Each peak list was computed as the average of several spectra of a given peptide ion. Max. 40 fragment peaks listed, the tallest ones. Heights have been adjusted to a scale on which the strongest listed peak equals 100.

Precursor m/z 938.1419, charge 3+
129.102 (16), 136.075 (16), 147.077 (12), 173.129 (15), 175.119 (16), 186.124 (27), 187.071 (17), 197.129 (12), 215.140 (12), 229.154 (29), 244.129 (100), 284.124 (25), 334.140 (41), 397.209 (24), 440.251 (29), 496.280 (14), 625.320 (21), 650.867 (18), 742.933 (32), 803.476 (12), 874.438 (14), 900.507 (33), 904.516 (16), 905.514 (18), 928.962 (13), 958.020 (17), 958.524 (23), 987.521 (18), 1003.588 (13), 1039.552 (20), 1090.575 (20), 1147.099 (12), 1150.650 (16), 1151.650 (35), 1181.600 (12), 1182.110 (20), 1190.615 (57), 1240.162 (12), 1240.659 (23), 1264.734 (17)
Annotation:
175.119: y(1)
650.867: y(13)²⁺
742.933: y(15)²⁺
900.507: y(18)²⁺
958.020: y(19)²⁺
1039.552: y(20)²⁺
1147.099: y(22)²⁺
1190.615: y(23)²⁺
1240.162: y(24)²⁺
187.071: b(2)
334.140: b(3)
1181.600: y(23)-H2O²⁺
1182.110: y(23)-NH3²⁺
397.209: int. DALP
136.075: immonium Y
958.524: y(19)²⁺ M+1
1240.659: y(24)²⁺ M+1
Proposed sequence: DAFVSNTYDSLDALPAGSIVGTSSLRR
Match confidence: highly likely, 90%
Competing matches: none
PTMs: none
Share of listed intensity explained: 44%
Cleavages seen: 10 of 26
Residues the ladder does not order: D1-A2, N6-T7, S10-D12, A13-L14, P15-R26

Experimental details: Taxonomy: Escherichia coli. Method used for fragmentation: HCD.